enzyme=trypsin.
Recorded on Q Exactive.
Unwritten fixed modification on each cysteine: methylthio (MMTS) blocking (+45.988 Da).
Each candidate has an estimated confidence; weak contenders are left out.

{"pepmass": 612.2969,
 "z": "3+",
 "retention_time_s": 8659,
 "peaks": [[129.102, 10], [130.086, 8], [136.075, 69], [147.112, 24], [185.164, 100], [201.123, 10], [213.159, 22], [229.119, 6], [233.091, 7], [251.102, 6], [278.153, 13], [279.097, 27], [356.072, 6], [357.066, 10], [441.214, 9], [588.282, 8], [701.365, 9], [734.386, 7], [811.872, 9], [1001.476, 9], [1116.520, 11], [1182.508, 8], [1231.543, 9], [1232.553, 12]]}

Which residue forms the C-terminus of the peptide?
Lysine (K)

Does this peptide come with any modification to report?
Negative.

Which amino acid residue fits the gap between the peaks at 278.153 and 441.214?
With a residue mass of 163.063, tyrosine (Y) matches the gap of 163.061.

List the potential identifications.
  IVYDLDDYHLFYMK - very strong

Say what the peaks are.
147.112 [y1], 278.153 [y2], 441.214 [y3], 588.282 [y4], 701.365 [y5], 1001.476 [y7], 1116.520 [y8], 1231.543 [y9], 811.872 [y12++], 213.159 [b2], 129.102 [y1-H2O], 130.086 [y1-NH3], 185.164 [a2], 201.123 [DL-CO internal], 229.119 [DL internal], 251.102 [YD-CO internal], 279.097 [YD internal], 136.075 [imm. Y], 1232.553 [y9 isotope]

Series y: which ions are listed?
y1, y2, y3, y4, y5, y7, y8, y9 and y12.

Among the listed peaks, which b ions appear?
b2.

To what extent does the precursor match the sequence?
Calculated m/z: 612.2955; error: +2.2 ppm.

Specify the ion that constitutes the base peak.
m/z 185.164, ion a2, the first 2 residues (IV), charge 1+, minus CO.